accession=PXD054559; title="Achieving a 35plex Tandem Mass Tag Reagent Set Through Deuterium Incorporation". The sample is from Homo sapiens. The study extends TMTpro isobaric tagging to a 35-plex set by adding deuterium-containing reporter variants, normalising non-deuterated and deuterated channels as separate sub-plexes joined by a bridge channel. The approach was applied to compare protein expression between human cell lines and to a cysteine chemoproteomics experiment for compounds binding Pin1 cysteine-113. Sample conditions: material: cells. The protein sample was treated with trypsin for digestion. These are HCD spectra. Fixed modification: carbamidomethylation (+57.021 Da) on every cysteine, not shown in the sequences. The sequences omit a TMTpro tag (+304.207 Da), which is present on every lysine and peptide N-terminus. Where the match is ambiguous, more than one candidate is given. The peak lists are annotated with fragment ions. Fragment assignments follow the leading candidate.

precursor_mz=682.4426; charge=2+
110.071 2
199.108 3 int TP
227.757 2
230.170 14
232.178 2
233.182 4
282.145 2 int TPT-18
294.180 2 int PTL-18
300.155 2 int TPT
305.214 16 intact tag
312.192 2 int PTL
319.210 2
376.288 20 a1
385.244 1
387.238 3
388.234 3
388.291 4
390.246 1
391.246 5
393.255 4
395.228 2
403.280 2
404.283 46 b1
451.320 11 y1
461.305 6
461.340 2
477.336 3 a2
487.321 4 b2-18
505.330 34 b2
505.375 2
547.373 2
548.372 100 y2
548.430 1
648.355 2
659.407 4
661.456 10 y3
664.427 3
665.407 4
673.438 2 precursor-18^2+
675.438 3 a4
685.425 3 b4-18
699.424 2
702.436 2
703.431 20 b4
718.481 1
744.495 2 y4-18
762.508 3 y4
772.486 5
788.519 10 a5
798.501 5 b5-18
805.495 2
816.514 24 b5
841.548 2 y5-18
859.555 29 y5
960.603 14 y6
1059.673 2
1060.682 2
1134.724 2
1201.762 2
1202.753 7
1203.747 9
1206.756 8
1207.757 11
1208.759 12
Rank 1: VTPTLPK
Estimated probability: 0.99
Alternatives: n/a
Modified residues: only the fixed ones
Molecular formula: C51[13C]14H112N10[15N]4O16
Calculated mass: 1362.8732 Da
Mass error: -1.9 ppm
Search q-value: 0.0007
Protein match: Histone lysine demethylase PHF8 (PHF8, Q9UPP1)
Location: 885-891
Protein's organism: Homo sapiens
Residues whose order the peaks leave open: none